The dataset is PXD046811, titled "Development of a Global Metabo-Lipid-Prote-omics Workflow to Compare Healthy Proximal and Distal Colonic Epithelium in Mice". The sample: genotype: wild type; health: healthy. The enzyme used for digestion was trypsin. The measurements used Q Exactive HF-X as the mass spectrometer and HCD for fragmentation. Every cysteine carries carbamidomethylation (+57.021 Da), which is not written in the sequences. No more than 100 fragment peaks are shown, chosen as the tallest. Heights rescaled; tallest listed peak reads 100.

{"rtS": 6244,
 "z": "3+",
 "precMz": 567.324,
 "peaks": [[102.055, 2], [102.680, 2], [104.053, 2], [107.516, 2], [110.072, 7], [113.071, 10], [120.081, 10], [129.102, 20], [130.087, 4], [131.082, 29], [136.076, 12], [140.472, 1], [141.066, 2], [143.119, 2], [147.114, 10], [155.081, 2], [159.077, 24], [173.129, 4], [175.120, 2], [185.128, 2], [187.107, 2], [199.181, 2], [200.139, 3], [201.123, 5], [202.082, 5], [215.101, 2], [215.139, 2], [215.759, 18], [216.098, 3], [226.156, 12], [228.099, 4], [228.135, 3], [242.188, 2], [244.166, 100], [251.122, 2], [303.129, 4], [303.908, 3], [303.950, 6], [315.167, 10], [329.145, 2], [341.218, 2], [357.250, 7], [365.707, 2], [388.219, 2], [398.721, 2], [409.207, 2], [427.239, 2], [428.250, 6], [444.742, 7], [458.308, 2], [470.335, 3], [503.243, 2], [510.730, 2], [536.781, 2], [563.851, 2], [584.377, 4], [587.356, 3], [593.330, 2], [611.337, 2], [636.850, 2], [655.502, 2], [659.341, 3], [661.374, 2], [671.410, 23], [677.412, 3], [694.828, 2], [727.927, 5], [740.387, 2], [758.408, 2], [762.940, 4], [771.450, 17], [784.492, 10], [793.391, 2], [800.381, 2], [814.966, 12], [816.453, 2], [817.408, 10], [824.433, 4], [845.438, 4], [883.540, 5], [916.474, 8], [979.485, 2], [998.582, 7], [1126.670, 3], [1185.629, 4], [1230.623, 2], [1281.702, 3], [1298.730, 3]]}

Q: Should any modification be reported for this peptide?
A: None to report.

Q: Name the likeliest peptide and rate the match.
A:
- ASSTNLKDVLSNLIPK (99%)

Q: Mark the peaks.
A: y1-H2O+ 129.102, y1-NH3+ 130.087, a2+ 131.082, b2-H2O+ 141.066, y1+ 147.114, b2+ 159.077, internal LS-CO 173.129, internal DV-CO 187.107, internal NL-CO 200.139, internal LS 201.123, internal SN 202.082, internal DV 215.101, internal TN 216.098, y2-H2O+ 226.156, b3-H2O+ 228.099, internal NL 228.135, internal LK 242.188, y2+ 244.166, internal STN 303.129, internal LSN 315.167, b4-H2O+ 329.145, internal NLI 341.218, y3+ 357.250, b8++ 409.207, internal LSNL 428.250, y4+ 470.335, y10++ 563.851, y5+ 584.377, y6+ 671.410, y12++ 677.412, y13++ 727.927, y14-NH3++ 762.940, y14++ 771.450, y7+ 784.492, b8-NH3+ 800.381, y15++ 814.966, b8+ 817.408, b9+ 916.474, y9+ 998.582, b12+ 1230.623

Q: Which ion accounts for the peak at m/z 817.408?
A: The peak at m/z 817.408 belongs to b8+, i.e. the first 8 residues (ASSTNLKD), charge 1+.

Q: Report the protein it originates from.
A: Citrate synthase, mitochondrial (Cs, Q9CZU6), residues 28 to 43.